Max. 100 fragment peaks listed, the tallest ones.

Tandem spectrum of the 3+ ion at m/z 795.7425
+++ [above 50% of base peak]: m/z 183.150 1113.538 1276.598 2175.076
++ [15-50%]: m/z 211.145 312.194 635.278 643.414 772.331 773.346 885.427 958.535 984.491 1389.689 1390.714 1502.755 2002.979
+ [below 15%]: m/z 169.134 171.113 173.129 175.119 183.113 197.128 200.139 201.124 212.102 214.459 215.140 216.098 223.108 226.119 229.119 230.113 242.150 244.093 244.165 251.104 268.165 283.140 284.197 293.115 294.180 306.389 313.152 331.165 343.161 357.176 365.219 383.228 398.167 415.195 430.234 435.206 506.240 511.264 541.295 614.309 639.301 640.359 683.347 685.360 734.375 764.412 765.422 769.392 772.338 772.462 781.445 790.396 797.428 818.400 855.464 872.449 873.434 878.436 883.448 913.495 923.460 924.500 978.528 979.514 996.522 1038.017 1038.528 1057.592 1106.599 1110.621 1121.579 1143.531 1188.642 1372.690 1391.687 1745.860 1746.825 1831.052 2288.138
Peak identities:
* 175.12 = y(1)
* 435.21 = y(3)
* 506.24 = y(4)
* 635.28 = y(5)
* 772.34 = y(6)
* 885.43 = y(7)
* 984.49 = y(8)
* 1113.54 = y(9)
* 1276.60 = y(10)
* 1389.69 = y(11)
* 1502.76 = y(12)
* 1745.86 = y(14)
* 873.43 = y(14)++
* 2002.98 = y(17)
* 2175.08 = y(19)
* 2288.14 = y(20)
* 211.15 = b(2)
* 312.19 = b(3)
* 383.23 = b(4)
* 541.30 = b(6)
* 640.36 = b(7)
* 883.45 = b(9)
* 996.52 = b(10)
* 294.18 = b(3)-H2O
* 365.22 = b(4)-H2O
* 978.53 = b(10)-H2O
* 979.51 = b(10)-NH3
* 183.15 = a(2)
* 284.20 = a(3)
* 173.13 = internal TV-CO
* 183.11 = internal TV-H2O
* 197.13 = internal LT-H2O
* 201.12 = internal TV
* 212.10 = internal TAG-H2O
* 215.14 = internal LT
* 216.10 = internal DQ-CO
* 229.12 = internal EV
* 230.11 = internal TAG
* 242.15 = internal QL
* 244.09 = internal DQ
* 293.12 = internal YE
* 343.16 = internal VDQ
* 357.18 = internal DQL
Top candidate: PLTAGTVDQLLYEVIHEAMER
Probability correct: 99%
Modifications: none | Monoisotopic mass: 2384.2046 Da | Mass error: +0.4 ppm | Intensity explained: 68% | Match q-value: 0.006 | From protein: Glycogen debranching enzyme isoform X2 (agla, A0AC58H2E3) | Taxon: Danio rerio | Residues the ladder does not order: G5-T6, D8-Q9, M19-E20

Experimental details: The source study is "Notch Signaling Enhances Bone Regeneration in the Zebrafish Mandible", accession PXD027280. The sample originates from Danio rerio. The sample: material: regenerating mandible tissue. The proteins underwent trypsin digestion. Acquisition instrument: Q Exactive HF. Where isotope peaks gave a fragment's charge, it was converted to its singly charged m/z.